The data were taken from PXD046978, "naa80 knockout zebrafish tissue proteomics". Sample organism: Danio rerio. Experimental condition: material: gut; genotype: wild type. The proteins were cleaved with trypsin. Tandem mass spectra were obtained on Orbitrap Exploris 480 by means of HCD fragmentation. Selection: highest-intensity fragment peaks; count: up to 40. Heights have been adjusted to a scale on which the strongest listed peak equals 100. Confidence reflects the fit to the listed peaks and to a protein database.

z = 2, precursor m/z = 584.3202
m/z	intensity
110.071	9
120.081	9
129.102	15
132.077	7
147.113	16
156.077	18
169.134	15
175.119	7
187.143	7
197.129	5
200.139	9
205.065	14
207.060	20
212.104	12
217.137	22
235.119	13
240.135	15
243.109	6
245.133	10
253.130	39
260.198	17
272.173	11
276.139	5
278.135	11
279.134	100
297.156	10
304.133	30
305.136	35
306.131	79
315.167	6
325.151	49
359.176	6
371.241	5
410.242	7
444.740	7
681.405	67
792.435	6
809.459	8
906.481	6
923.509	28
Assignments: 175.119 y1+ | 217.137 a2+ | 245.133 b2+ | 272.173 y2+ | 359.176 b3+ | 371.241 y3+ | 410.242 internal PNVV | 681.405 y6+ | 792.435 y7-NH3+ | 809.459 y7+ | 906.481 y8-NH3+ | 923.509 y8+
Peptide candidates:
- IMNQPNVVPR	firm
Mods: none
Formula: C50H86N16O14S
Precursor error: +2.4 ppm
Bonds covered: 6 of 9
From protein: UDP-glucose ceramide glucosyltransferase-like 1 (uggt1, A0A8M9QEQ5)
Residues: 679-688
Taxon: Danio rerio
Precursor neutral mass: 1166.626 Da
Termini: one end was not made by the enzyme